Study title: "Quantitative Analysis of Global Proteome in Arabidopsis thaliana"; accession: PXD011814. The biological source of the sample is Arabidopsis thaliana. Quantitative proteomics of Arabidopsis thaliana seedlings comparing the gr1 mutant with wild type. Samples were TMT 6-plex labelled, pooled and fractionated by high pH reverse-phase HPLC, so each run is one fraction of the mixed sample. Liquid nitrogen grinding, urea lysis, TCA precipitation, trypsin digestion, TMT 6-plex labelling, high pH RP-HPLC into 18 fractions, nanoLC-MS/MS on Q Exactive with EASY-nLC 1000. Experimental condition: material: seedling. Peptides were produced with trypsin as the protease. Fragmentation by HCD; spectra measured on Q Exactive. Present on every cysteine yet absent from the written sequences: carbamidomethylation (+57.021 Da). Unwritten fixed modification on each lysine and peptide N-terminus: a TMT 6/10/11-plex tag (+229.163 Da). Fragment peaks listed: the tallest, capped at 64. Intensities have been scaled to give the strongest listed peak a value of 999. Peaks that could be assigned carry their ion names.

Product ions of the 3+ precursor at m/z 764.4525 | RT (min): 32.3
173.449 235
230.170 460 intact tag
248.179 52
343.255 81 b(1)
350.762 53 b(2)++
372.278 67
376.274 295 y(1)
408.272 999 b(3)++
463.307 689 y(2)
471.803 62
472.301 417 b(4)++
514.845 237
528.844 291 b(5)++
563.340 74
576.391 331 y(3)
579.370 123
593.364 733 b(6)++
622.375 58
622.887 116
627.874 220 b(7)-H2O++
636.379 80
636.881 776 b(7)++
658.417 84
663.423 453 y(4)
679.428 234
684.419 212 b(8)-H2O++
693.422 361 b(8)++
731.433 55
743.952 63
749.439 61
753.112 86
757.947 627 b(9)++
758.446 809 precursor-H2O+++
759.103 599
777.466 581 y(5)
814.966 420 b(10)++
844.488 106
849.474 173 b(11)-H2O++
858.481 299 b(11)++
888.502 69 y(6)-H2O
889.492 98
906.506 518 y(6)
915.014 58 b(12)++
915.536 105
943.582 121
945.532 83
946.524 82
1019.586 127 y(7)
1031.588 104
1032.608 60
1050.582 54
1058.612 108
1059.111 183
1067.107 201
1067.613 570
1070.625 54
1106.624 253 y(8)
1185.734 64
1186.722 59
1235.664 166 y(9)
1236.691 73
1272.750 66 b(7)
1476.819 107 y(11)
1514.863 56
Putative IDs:
1. LKDQIESLENSLSK - 99%
Modified residues: only the fixed ones
Molecular formula: C92[13C]12H178N21[15N]3O32
Theoretical neutral mass: 2290.3353 Da
Cleavages seen: 13 of 13
Observed mass: 2290.336 Da
Order not fixed by the main ion series: none